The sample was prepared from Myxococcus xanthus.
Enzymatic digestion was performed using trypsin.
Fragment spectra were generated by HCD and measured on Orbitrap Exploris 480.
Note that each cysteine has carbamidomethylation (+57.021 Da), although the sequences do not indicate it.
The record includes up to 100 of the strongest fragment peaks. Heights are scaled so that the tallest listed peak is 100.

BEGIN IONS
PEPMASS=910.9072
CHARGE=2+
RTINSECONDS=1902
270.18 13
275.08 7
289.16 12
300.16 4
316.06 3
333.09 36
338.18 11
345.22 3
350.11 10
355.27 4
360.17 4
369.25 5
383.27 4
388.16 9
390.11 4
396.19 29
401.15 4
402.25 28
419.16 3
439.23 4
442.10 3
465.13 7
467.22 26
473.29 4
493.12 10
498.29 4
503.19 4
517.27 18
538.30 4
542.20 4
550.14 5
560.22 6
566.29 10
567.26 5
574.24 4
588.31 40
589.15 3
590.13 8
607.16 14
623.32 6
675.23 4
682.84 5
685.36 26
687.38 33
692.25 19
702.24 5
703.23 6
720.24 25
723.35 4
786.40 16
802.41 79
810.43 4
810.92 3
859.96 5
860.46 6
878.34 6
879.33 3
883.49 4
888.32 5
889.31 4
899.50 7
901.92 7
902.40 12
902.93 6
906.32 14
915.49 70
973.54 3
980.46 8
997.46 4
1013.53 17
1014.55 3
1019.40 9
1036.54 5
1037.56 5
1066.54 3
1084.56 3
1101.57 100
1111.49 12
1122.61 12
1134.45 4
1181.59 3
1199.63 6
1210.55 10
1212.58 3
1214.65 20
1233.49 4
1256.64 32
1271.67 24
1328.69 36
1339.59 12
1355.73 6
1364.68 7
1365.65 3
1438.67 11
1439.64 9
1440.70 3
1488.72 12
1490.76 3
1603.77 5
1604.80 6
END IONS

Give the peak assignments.
289.16 (y2 +NR); 402.25 (y3 +L); 517.27 (y4 +D); 588.31 (y5 +A); 687.38 (y6 +V); 802.41 (y7 +D); 915.49 (y8 +I); 1101.57 (y9 +W); 1214.65 (y10 +L); 1271.67 (y11 +G); 1328.69 (y12 +G); 1488.72 (y13 +C); 333.09 (b3 +CGD); 493.12 (b4 +C); 550.14 (b5 +G); 607.16 (b6 +G); 720.24 (b7 +L); 906.32 (b8 +W); 1019.40 (b9 +I); 1134.45 (b10 +D); 1233.49 (b11 +V); 589.15 (b6-18); 702.24 (b7-18); 888.32 (b8-18); 692.25 (a7); 902.40 (p-17^2); 275.08 (internal CGG); 388.16 (internal CGGL); 390.11 (internal GDCG)

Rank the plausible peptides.
1. CGDCGGLWIDVADLNR (99%)

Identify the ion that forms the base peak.
m/z 1101.57 is due to y9, that is, the last 9 residues (WIDVADLNR), charge 1+.

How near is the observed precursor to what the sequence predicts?
The expected m/z is 910.9064, making the error +0.9 ppm.

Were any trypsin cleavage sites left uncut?
None.